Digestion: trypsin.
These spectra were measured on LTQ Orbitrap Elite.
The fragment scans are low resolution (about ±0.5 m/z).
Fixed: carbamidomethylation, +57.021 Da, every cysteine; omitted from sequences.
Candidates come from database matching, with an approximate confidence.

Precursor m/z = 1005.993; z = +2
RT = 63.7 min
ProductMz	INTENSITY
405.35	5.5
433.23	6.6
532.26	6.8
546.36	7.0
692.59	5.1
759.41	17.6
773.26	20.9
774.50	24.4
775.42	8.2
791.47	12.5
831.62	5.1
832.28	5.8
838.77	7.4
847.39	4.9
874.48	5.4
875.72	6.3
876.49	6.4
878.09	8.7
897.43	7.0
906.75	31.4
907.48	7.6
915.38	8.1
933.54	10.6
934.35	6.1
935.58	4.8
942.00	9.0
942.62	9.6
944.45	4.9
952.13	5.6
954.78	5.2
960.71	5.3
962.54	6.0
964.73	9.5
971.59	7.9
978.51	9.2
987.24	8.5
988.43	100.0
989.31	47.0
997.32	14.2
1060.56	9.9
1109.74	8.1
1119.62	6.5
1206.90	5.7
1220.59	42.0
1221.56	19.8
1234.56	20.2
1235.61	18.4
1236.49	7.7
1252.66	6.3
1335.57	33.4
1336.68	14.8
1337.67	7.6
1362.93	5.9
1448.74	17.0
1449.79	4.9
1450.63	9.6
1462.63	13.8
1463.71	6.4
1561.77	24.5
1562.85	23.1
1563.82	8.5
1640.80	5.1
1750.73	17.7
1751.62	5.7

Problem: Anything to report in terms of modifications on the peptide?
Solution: Negative.

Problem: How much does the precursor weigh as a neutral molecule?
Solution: M = (m/z − 1.00728) × 2 = 2009.971 Da.

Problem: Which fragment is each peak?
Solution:
532.26 y4
759.41 y6 +NI
874.48 y7 +D
1060.56 y9 +GE
1220.59 y10 +C
1335.57 y11 +D
1448.74 y12 +L
1561.77 y13 +L
906.75 y15++ +HI
942.00 y16++ +A
791.47 b7
1252.66 b11
897.43 y15-H2O++
433.23 b4-NH3
546.36 b5-NH3
774.50 b7-NH3
1119.62 b10-H2O
1234.56 b11-H2O
1462.63 b13-NH3
1750.73 b15-NH3
997.32 p-H2O++
775.42 b7-NH3 isotope
1221.56 y10 isotope
1336.68 y11 isotope
1449.79 y12 isotope
1463.71 b13-NH3 isotope
1562.85 y13 isotope
1751.62 b15-NH3 isotope

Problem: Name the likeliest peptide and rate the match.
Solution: QAHILLDCGEDNICKPK
P(correct): 99%

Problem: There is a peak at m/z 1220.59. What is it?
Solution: The peak at m/z 1220.59 is y10: the last 10 residues (CGEDNICKPK), charge 1+.

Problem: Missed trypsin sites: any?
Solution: No site was missed.

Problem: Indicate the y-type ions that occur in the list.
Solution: y4, y6, y7, y9, y10, y11, y12, y13, y15 and y16.